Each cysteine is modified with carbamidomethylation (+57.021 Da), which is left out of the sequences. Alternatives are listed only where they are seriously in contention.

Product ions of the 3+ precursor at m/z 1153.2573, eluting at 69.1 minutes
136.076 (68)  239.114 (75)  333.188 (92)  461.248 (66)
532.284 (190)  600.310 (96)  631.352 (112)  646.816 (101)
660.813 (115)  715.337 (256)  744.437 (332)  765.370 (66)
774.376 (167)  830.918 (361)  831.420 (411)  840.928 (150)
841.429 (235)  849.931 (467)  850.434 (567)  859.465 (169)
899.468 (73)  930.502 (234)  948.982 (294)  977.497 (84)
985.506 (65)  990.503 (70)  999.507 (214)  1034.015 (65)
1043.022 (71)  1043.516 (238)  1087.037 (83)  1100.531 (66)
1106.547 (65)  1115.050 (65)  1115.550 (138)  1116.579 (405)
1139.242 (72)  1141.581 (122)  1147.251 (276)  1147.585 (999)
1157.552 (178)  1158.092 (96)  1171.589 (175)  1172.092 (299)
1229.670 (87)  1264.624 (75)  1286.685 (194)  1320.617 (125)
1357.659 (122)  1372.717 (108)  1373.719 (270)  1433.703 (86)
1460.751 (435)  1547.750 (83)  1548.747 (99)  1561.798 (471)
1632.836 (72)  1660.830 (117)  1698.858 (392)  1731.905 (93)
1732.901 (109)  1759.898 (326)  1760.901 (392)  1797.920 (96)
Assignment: AGTVRDDAGSLGGYLNLVHTSSGLWADIVAQGTR
Estimated probability: 99%
Mods: none; Share of listed intensity explained: 94%; Bonds covered: 23 of 33; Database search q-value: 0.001; Taxon: Escherichia coli
Annotation: 333.188 (y3), 461.248 (y4), 532.284 (y5), 631.352 (y6), 744.437 (y7), 859.465 (y8), 930.502 (y9), 1116.579 (y10), 1229.670 (y11), 1286.685 (y12), 1373.719 (y13), 1460.751 (y14), 1561.798 (y15), 1698.858 (y16), 849.931 (y16++), 1797.920 (y17), 899.468 (y17++), 600.310 (b6), 715.337 (b7), 1043.516 (b11), 1100.531 (b12), 1157.552 (b13), 1320.617 (b14), 660.813 (b14++), 1433.703 (b15), 1547.750 (b16), 774.376 (b16++), 1660.830 (b17), 830.918 (b17++), 1759.898 (b18), 948.982 (b19++), 999.507 (b20++), 1043.022 (b21++), 1115.050 (b23++), 1171.589 (b24++), 1264.624 (b25++), 1357.659 (b27++), 840.928 (y16-H2O++), 765.370 (b16-H2O++), 990.503 (b20-H2O++), 1034.015 (b21-H2O++), 1632.836 (a17), 1731.905 (a18), 1147.251 (precursor-H2O+++), 1147.585 (precursor-NH3+++), 239.114 (int(HT)), 136.076 (imm. Y), 831.420 (b17++ isotope), 841.429 (y16-H2O++ isotope), 850.434 (y16++ isotope), 1115.550 (b23++ isotope), 1172.092 (b24++ isotope), 1548.747 (b16 isotope), 1732.901 (a18 isotope), 1760.901 (b18 isotope)

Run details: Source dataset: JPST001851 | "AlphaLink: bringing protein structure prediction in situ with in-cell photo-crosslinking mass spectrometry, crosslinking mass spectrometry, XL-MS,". The analysed material came from Escherichia coli. Experimental condition: run type: fraction series; strain: K12; material: cells; treatment: photo-leucine labelling and in-cell UV crosslinking; dose: 0.75 mM photo-leucine; time: 22 h growth; medium: M9 minimal medium with 0.2% glucose; extract: membrane fraction, crosslinked peptides enriched by SCX and SEC; fraction: SCX18_SEC6. Digestion: trypsin. Acquired on Orbitrap Fusion Lumos.